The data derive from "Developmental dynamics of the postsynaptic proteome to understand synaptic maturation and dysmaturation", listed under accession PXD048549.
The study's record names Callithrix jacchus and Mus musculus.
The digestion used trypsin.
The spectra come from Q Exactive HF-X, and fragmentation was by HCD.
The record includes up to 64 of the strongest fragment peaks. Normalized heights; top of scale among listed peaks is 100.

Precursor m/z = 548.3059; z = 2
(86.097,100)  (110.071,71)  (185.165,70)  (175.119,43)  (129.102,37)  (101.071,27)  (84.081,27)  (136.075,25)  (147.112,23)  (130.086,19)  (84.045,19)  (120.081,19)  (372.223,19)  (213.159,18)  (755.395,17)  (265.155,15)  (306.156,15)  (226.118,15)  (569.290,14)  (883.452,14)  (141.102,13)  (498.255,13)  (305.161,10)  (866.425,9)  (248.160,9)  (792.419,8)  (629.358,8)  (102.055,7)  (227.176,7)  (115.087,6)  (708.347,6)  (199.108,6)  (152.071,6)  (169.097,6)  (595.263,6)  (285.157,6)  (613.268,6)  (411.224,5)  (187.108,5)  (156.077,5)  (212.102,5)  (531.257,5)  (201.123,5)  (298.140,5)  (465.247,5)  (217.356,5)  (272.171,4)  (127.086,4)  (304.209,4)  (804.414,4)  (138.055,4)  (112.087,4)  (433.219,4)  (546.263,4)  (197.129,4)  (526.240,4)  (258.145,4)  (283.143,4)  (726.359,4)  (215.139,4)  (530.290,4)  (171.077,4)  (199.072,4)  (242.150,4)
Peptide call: VIQSVASYTK
Reliability: 99%
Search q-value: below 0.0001; Protein: Auxilin (DNAJC6, A0A5F4W9F3); Location: 109-118; Protein's organism: Callithrix jacchus; Precursor neutral mass: 1094.597 Da
Peaks accounted for: 147.11: y1, 248.16: y2, 411.22: y3, 498.26: y4, 569.29: y5, 755.40: y7, 883.45: y8, 213.16: b2, 129.10: y1-H2O, 130.09: y1-NH3, 866.43: y8-NH3, 433.22: y8-H2O^2, 185.17: a2, 258.15: internal SVA, 84.05: imm Q-NH3, 84.08: imm K-NH3, 86.10: imm L/I, 101.07: imm Q, 136.08: imm Y